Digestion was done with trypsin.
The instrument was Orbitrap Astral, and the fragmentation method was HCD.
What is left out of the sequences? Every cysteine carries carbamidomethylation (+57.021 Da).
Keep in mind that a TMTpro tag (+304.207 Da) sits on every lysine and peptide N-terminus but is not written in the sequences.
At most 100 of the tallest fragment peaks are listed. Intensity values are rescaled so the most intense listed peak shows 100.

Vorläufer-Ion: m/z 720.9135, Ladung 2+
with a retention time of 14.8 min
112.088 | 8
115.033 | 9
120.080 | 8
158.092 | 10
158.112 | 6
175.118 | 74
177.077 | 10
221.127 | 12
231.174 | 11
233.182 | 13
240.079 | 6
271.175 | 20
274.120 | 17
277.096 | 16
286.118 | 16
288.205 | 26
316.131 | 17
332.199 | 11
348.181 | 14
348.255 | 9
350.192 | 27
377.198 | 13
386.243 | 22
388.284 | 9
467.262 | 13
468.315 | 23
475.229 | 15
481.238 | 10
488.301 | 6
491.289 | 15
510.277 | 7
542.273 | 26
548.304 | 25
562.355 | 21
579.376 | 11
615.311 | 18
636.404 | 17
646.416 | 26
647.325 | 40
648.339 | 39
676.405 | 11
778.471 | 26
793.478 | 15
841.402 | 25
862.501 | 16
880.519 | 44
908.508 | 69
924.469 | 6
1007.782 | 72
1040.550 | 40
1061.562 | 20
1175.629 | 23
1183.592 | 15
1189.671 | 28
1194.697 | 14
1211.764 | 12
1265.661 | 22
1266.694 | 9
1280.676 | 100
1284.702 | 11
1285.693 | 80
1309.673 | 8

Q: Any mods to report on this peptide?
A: No reportable modification.

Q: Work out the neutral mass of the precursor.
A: 1439.812 Da, from (m/z − 1.00728) × 2.

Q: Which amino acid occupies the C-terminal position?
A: It is arginine (R).

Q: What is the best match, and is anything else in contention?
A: LDLFSCLLR (99%)

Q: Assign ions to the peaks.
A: imm. R-NH3 (112.088), imm. F (120.080), y(1)-NH3 (158.092), y(1) (175.118), y(2)-NH3 (271.175), y(2) (288.205), b(3) (646.416), y(5) (648.339), b(4) (793.478), b(5)-H2O (862.501), b(5) (880.519), y(7) (908.508), b(6) (1040.550), b(8) (1266.694)

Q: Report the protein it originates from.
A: BMP/retinoic acid-inducible neural-specific protein 2 (BRINP2, Q9C0B6), residues 738 to 746 (other genes whose proteins hold it: 1).

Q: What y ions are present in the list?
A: y1, y2, y5 and y7.

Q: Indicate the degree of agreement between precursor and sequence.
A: With a calculated m/z of 720.9138, the error comes to -0.5 ppm.

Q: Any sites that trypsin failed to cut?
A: No missed cleavages.